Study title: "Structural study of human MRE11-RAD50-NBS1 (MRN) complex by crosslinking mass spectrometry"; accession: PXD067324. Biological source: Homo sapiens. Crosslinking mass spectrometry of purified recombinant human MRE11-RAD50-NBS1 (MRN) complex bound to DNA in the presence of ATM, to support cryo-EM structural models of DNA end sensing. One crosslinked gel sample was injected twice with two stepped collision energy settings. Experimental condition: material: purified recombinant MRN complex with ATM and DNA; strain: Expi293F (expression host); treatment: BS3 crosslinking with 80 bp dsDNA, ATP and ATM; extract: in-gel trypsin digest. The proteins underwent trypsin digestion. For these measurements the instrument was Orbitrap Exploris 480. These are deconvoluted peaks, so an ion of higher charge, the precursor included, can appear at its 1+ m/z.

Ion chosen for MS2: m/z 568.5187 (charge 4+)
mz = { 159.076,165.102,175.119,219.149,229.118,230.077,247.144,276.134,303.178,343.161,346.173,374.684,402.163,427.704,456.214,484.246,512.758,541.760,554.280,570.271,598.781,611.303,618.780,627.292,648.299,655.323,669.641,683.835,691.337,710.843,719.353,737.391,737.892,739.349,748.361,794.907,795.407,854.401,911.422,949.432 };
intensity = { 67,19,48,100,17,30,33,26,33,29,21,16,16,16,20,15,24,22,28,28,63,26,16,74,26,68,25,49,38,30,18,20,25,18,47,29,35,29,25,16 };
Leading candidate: VFQGTDE(cam)QLNDLYHNHQR
Assignment confidence: 0.35
Could also be: VFQGTDEQLNDLYH(cam)NHQR (0.20); VFQGTDEQLNDLYHNH(cam)QR (0.15); VFQGTD(cam)EQLNDLYHNHQR (0.10); something else (0.20)
The peaks do not settle the modification site.
Neutral mass: 2270.046 Da
Annotated peaks for the first candidate: {"y1": 175.119, "y2": 303.178, "y4": 554.280, "y5": 691.337, "y5²⁺": 346.173, "y6": 854.401, "y6²⁺": 427.704, "y7²⁺": 484.246, "y8²⁺": 541.760, "y9²⁺": 598.781, "y10²⁺": 655.323, "y11²⁺": 719.353, "b2": 247.144, "b6": 648.299, "y11-NH3²⁺": 710.843, "y14-H2O²⁺": 911.422, "a2": 219.149, "internal GT": 159.076, "internal DL": 229.118, "internal ND": 230.077, "internal FQ": 276.134, "internal LND": 343.161, "internal QGTD": 402.163}